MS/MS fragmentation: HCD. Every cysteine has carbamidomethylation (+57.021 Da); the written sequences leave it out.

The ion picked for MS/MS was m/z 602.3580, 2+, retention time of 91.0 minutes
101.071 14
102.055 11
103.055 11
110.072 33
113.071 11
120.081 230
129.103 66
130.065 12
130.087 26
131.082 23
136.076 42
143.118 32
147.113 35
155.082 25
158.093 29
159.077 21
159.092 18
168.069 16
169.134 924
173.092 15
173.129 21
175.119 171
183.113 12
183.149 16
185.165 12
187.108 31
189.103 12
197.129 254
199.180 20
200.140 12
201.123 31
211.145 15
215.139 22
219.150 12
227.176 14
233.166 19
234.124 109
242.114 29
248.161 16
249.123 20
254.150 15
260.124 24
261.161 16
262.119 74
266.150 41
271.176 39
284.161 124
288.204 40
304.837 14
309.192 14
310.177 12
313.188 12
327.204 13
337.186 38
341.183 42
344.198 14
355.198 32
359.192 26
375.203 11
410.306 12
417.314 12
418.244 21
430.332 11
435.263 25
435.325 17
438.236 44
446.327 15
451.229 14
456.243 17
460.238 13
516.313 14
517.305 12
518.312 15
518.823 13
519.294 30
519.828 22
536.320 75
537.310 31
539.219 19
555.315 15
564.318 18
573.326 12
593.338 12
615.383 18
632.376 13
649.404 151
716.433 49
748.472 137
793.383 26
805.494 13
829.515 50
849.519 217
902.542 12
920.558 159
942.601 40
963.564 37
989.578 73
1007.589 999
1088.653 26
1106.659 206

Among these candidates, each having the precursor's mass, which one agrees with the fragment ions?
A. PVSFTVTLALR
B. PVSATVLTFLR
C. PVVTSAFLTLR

PVSATVLTFLR, candidate B. The counts of b and y ions that match are 7 for A, 14 for B and 7 for C.

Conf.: confident
Ion assignments:
- imm(F), 120.081
- int(SA-CO), 131.082
- int(AT-H2O), 155.082
- y1-NH3, 158.093
- int(SA), 159.077
- a2, 169.134
- int(AT), 173.092
- int(TV-CO), 173.129
- y1, 175.119
- int(TV-H2O), 183.113
- int(VS), 187.108
- b2, 197.129
- int(TV), 201.123
- int(LT), 215.139
- int(FL-CO), 233.166
- int(SAT-H2O), 242.114
- int(TF), 249.123
- int(SAT), 260.124
- int(FL), 261.161
- b3-H2O, 266.150
- y2-NH3, 271.176
- b3, 284.161
- y2, 288.204
- a4, 327.204
- b4-H2O, 337.186
- b4, 355.198
- int(VSAT), 359.192
- y3-NH3, 418.244
- b5-H2O, 438.236
- b5, 456.243
- y4-H2O, 518.312
- y4-NH3, 519.294
- y4, 536.320
- b6, 555.315
- y5-NH3, 632.376
- y5, 649.404
- y6, 748.472
- y7, 849.519
- y8-H2O, 902.542
- y8, 920.558
- y9-H2O, 989.578
- y9, 1007.589
- y10-H2O, 1088.653
- y10, 1106.659